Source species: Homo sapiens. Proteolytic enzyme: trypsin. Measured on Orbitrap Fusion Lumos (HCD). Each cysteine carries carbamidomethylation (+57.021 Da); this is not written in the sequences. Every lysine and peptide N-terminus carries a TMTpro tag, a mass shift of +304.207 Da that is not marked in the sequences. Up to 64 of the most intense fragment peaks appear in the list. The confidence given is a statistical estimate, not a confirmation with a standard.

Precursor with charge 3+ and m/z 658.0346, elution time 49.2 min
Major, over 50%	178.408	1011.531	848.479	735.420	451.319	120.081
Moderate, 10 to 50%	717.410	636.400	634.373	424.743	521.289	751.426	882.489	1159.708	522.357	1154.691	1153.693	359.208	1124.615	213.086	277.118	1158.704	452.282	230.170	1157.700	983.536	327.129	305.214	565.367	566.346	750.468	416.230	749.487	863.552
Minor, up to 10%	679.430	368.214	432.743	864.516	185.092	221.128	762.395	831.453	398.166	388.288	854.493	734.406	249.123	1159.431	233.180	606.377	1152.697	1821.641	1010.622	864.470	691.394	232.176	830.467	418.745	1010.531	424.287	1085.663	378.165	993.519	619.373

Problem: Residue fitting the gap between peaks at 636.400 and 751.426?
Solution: Gap 115.026: aspartate (D), residue mass 115.027.

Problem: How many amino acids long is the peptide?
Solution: 12 residues.

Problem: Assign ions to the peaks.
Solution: {"451.319": "y1 +K", "522.357": "y2 +A", "636.400": "y3 +N", "751.426": "y4 +D", "848.479": "y5 +P", "424.743": "y5²⁺", "521.289": "b2 +SE", "634.373": "b3 +I", "735.420": "b4 +T", "882.489": "b5 +F", "1011.531": "b6 +E", "1124.615": "b7 +L", "619.373": "y3-NH3", "734.406": "y4-NH3", "830.467": "y5-H2O", "831.453": "y5-NH3", "416.230": "y5-NH3²⁺", "717.410": "b4-H2O", "864.470": "b5-H2O", "993.519": "b6-H2O", "606.377": "a3", "854.493": "a5", "983.536": "a6", "185.092": "internal PD-CO", "213.086": "internal PD", "221.128": "internal TF-CO", "249.123": "internal TF", "277.118": "internal FE", "327.129": "internal PDN", "378.165": "internal TFE", "398.166": "internal PDNA", "120.081": "immonium F", "305.214": "intact tag"}

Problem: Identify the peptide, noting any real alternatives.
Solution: SEITFELPDNAK, 99%

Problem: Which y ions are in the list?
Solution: y1, y2, y3, y4 and y5.

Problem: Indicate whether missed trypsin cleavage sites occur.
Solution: There are none.

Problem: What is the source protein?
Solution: Transmembrane emp24 domain-containing protein 7 (TMED7, Q9Y3B3), residues 35 to 46 (shared; other genes: 1).

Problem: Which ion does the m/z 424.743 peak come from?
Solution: m/z 424.743 = y5²⁺; the last 5 residues (PDNAK), charge 2+.